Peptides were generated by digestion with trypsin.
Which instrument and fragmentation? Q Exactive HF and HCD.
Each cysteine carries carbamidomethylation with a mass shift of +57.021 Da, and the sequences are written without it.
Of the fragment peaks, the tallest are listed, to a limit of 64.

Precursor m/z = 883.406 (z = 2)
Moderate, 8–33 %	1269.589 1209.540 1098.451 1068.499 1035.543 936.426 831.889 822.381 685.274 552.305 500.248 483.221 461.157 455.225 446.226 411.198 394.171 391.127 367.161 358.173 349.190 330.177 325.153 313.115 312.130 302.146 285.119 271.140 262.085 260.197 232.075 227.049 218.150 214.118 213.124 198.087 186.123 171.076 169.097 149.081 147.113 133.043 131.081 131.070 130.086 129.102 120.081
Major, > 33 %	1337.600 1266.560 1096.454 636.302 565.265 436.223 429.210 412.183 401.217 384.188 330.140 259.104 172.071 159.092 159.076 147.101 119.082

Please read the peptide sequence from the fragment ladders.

The precursor has m/z 883.406 and charge 2+, which gives a neutral mass of 1764.797 Da.

Here is the y series, read from the C-terminus and starting from water plus a proton (19.018):
y1 147.113: +128.095 = K
y2 218.150: +71.037 = A
y3 349.190: +131.040 = M
y4 436.223: +87.033 = S
y5 565.265: +129.042 = E
y6 636.302: +71.037 = A
y7 822.381: +186.079 = W
y8 936.426: +114.045 = N
y9 1096.454: +160.028 = C(+57.02)
y10 1209.540: +113.086 = L/I
y11 1266.560: +57.020 = G
y12 1337.600: +71.040 = A
Subtract the last y ion from the whole peptide (MH+): 428.20 = a gap, not read here

b ladder, starting at 1.007 for a proton, read from the N-terminus:
b2 159.076: +158.069 = tentatively A + S, or G + T, order unknown
b4 330.140: +171.064 = tentatively G + N, order unknown
b5 429.210: +99.070 = V
b6 500.248: +71.038 = A

That gives [gap 158.069][gap 171.064]VAGLCNWAESMAK; these steps do not settle the rest. L stands for leucine or isoleucine, which have the same mass.

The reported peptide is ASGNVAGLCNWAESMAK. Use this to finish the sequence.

158.069: AS, 158.069 by calculation
171.064: GN, 171.064 by calculation
Total: 1764.792 Da calculated, 1764.797 Da from the precursor.

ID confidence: almost certain
Fragment annotation:
- y1-H2O+, 129.102
- y1-NH3+, 130.086
- a2+, 131.081
- Imm-C(cam), 133.043
- y1+, 147.113
- b2+, 159.076
- Imm-W, 159.092
- int GN, 172.071
- int NV-CO, 186.123
- b3-H2O+, 198.087
- int NV, 214.118
- y2+, 218.150
- int SGN, 259.104
- int GNV, 271.140
- a4+, 302.146
- b4-H2O+, 312.130
- b4-NH3+, 313.115
- b4+, 330.140
- y3+, 349.190
- int SGNV, 358.173
- a5+, 401.217
- b5-H2O+, 411.198
- b5-NH3+, 412.183
- b5+, 429.210
- y4+, 436.223
- int CNW, 461.157
- b6-NH3+, 483.221
- b6+, 500.248
- y5+, 565.265
- y6+, 636.302
- y7+, 822.381
- y8+, 936.426
- y9+, 1096.454
- y10+, 1209.540
- y11+, 1266.560
- y12+, 1337.600